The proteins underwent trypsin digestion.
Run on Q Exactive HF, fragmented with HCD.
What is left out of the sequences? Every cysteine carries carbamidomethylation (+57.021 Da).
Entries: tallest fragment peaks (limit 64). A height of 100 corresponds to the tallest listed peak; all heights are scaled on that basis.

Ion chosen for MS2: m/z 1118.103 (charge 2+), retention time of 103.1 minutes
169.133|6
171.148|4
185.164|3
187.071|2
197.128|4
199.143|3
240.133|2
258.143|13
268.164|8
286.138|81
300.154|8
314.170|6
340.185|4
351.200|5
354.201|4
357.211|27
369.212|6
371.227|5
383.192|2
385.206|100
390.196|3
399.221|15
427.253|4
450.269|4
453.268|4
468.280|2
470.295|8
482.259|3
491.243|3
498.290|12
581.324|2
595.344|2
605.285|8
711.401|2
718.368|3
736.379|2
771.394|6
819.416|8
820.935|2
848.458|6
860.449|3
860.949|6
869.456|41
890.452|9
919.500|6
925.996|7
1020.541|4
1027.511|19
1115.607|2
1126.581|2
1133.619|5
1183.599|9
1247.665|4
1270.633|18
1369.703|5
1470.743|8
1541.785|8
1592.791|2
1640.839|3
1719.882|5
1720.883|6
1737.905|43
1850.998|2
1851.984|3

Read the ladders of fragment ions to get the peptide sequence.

The precursor ion (m/z 1118.103, charge 2+) has a neutral mass of 2234.191 Da.

y series, C-terminal residue first, counted from water plus a proton (19.018):
y(n) 390.196: +371.178 = a gap, left open
y(n) 491.243: +101.047 = T
y(n) 605.285: +114.042 = N
y(n) 718.368: +113.083 = L/I
y(n) 819.416: +101.048 = T
y(n) 890.452: +71.036 = A
y(n) 1027.511: +137.059 = H
y(n) 1126.581: +99.070 = V
y(n) 1183.599: +57.018 = G
y(n) 1270.633: +87.034 = S
y(n) 1369.703: +99.070 = V
y(n) 1470.743: +101.040 = T
y(n) 1541.785: +71.042 = A
y(n) 1640.839: +99.054 = V
y(n) 1737.905: +97.066 = P
y(n) 1850.998: +113.093 = L/I
MH+ exceeds the last y ion by 384.20, corresponding to a gap, left open

Series: b; read from: N-terminus; start: a proton (1.007):
b(n) 187.071: +186.064 = a gap that may be W, or A + D, or E + G (this step gives no order)
b(n) 286.138: +99.067 = V
b(n) 385.206: +99.068 = V
b(n) 498.290: +113.084 = L/I
b(n) 595.344: +97.054 = P

Result: {186.064}VVLPVATVSGVHATLNT{371.178}, incomplete where a mass is shown. L stands for leucine or isoleucine, which have the same mass.

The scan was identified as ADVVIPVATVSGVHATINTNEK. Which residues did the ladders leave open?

186.064: AD, 186.064 by calculation
371.178: NEK, 371.180 by calculation
The whole peptide comes to 2234.191 Da, against 2234.191 measured.

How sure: 99%
Ions assigned: 169.133 int. PV-CO, 171.148 int. VV-CO, 187.071 b2, 197.128 int. PV, 199.143 int. VV, 258.143 a3, 268.164 int. PVA, 286.138 b3, 314.170 int. DVV, 357.211 a4, 369.212 int. PVAT, 371.227 int. VATV, 385.206 b4, 390.196 y3, 427.253 int. DVVI, 468.280 int. PVATV, 470.295 a5, 491.243 y4, 498.290 b5, 595.344 b6, 605.285 y5, 718.368 y6, 771.394 y15 2+, 819.416 y7, 820.935 y16 2+, 860.449 y17-H2O 2+, 860.949 y17-NH3 2+, 869.456 y17 2+, 890.452 y8, 925.996 y18 2+, 1027.511 y9, 1126.581 y10, 1183.599 y11, 1270.633 y12, 1369.703 y13, 1470.743 y14, 1541.785 y15, 1640.839 y16, 1719.882 y17-H2O, 1720.883 y17-NH3, 1737.905 y17, 1850.998 y18